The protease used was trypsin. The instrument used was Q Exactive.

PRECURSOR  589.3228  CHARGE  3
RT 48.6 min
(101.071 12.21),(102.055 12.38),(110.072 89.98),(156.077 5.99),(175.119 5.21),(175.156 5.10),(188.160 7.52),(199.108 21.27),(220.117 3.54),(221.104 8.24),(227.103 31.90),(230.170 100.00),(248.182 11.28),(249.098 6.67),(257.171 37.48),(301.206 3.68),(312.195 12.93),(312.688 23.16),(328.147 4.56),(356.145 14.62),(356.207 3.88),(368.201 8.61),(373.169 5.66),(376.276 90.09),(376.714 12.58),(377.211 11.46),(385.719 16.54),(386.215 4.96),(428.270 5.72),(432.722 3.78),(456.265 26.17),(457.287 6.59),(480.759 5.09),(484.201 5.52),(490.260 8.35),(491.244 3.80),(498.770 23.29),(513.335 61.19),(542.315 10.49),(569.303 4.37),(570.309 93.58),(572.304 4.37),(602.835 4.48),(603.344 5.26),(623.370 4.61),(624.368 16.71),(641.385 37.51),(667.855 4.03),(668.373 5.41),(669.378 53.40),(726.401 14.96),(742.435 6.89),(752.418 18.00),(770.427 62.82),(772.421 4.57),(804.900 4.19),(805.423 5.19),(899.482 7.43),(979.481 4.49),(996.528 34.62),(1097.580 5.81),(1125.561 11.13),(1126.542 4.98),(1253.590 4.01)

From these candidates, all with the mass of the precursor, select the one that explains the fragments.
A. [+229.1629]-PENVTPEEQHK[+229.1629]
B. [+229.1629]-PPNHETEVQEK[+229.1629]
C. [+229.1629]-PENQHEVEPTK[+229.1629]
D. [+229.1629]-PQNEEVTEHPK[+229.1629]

Option A, [+229.1629]-PENVTPEEQHK[+229.1629]. b and y ions matched in the spectrum: 13 for A, 1 for B, 3 for C and 1 for D.

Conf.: 0.99
Interpreted peaks:
* 376.276 = y1+
* 513.335 = y2+
* 257.171 = y2++
* 385.719 = y4++
* 899.482 = y5+
* 498.770 = y6++
* 1097.580 = y7+
* 456.265 = b2+
* 570.309 = b3+
* 669.378 = b4+
* 770.427 = b5+
* 996.528 = b7+
* 1125.561 = b8+
* 624.368 = y3-NH3+
* 312.688 = y3-NH3++
* 376.714 = y4-H2O++
* 377.211 = y4-NH3++
* 490.260 = y6-NH3++
* 752.418 = b5-H2O+
* 428.270 = a2+
* 542.315 = a3+
* 641.385 = a4+
* 742.435 = a5+
* 199.108 = int(TP)
* 227.103 = int(PE)
* 356.145 = int(PEE)
* 484.201 = int(PEEQ)
* 101.071 = Q immonium
* 102.055 = E immonium
* 110.072 = H immonium
* 230.170 = tag ion